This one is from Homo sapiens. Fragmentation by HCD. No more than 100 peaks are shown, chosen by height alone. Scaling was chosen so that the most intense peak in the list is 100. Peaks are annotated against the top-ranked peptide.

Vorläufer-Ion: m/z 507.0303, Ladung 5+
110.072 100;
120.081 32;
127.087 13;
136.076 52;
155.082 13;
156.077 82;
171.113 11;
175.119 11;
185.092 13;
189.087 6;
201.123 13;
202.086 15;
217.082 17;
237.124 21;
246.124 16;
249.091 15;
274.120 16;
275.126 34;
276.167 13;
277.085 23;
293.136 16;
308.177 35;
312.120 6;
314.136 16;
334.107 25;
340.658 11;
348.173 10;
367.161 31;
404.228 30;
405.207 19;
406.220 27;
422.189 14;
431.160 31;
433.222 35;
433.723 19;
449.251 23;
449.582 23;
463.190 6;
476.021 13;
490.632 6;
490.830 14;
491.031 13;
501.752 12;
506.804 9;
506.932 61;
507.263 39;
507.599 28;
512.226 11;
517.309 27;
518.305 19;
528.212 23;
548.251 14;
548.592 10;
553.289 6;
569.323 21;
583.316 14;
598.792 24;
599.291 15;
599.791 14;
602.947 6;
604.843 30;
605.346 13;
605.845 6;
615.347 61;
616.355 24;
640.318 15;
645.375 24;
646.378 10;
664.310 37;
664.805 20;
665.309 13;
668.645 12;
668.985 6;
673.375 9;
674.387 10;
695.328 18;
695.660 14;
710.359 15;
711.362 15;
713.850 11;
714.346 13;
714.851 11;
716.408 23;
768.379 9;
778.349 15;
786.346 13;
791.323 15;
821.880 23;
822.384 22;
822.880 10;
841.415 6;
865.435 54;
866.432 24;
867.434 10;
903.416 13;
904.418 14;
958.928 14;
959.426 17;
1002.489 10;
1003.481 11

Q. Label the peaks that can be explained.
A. 156.077 is y1, 293.136 is y2, 406.220 is y3, 136.076 is y3+++, 553.289 is y4, 640.318 is y5, 711.362 is y6, 768.379 is y7, 865.435 is y8, 433.222 is y8++, 1002.489 is y9, 501.752 is y9++, 598.792 is y11++, 664.310 is y12++, 713.850 is y13++, 821.880 is y15++, 548.251 is y15+++, 903.416 is y16++, 668.645 is y18+++, 277.085 is b2, 334.107 is b3, 431.160 is b4, 528.212 is b5, 275.126 is y2-H2O, 367.161 is b4-CH4SO, 249.091 is a2, 127.087 is internal GP-CO, 155.082 is internal GP, 189.087 is internal SE-CO, 217.082 is internal SE, 463.190 is internal MGHH, 110.072 is Imm-H, 120.081 is Imm-F, 433.723 is y8++ iso1, 599.291 is y11++ iso1, 599.791 is y11++ iso2, 668.985 is y18+++ iso1, 714.346 is y13++ iso1, 714.851 is y13++ iso2, 822.384 is y15++ iso1, 822.880 is y15++ iso2, 866.432 is y8 iso1, 867.434 is y8 iso2

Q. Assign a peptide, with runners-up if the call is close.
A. {"M[+15.9949]EGPPPTYSEVMGHHPGASFLHH": "99%"}